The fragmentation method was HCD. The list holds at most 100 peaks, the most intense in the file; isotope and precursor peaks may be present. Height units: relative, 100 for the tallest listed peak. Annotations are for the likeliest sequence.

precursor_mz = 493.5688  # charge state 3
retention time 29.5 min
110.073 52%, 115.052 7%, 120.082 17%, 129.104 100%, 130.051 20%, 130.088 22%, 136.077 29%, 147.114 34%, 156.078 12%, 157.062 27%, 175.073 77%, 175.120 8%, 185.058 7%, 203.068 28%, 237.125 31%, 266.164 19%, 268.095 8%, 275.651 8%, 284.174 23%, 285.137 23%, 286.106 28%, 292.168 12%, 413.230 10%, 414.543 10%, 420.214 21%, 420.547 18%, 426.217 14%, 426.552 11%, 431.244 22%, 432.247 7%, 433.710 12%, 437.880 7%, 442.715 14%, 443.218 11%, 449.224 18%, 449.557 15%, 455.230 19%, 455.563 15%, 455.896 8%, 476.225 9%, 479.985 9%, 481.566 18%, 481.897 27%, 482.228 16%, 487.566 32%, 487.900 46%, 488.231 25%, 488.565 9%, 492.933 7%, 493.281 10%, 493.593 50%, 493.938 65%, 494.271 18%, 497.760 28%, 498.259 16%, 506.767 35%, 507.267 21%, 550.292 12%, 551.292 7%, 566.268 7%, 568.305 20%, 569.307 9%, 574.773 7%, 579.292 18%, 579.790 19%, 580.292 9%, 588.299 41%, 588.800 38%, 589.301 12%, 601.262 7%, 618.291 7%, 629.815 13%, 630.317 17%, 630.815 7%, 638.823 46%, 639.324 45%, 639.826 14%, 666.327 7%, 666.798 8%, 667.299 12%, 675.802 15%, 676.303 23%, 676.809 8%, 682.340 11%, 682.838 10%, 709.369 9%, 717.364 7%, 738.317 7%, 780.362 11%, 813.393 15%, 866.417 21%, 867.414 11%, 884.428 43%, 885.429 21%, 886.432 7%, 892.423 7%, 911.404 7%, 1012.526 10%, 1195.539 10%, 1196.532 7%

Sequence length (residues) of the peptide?
Residues: 12.

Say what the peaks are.
147.114 y1 +K, 284.174 y2 +H, 431.244 y3 +F, 568.305 y4 +H, 813.393 y6 +NM, 884.428 y7 +A, 442.715 y7²⁺, 1012.526 y8 +K, 506.767 y8²⁺, 588.299 y9²⁺ +Y, 175.073 b2 +SS, 780.362 b7, 911.404 b8 +M, 1195.539 b10 +HF, 666.798 b11²⁺ +H, 129.104 y1-H2O, 130.088 y1-NH3, 266.164 y2-H2O, 413.230 y3-H2O, 550.292 y4-H2O, 579.790 y9-NH3²⁺, 157.062 b2-H2O, 286.106 b3-H2O, 487.566 p-H2O³⁺, 487.900 p-NH3³⁺, 285.137 int. HF, 292.168 int. YK, 110.073 immonium H, 120.082 immonium F, 136.077 immonium Y, 432.247 y3+i, 443.218 y7²⁺+i, 488.231 p-NH3³⁺+i, 488.565 p-NH3³⁺+2i, 507.267 y8²⁺+i, 551.292 y4-H2O+i, 569.307 y4+i, 580.292 y9-NH3²⁺+i, 588.800 y9²⁺+i, 589.301 y9²⁺+2i, 667.299 b11²⁺+i, 885.429 y7+i, 886.432 y7+2i, 1196.532 b10+i

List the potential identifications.
SSQ(deam)YKANMHFHK (prob. 0.99)

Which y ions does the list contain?
y1, y2, y3, y4, y6, y7, y8 and y9.

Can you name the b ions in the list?
b2, b7, b8, b10 and b11.

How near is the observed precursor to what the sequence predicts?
+5.0 ppm, based on a calculated m/z of 493.5664.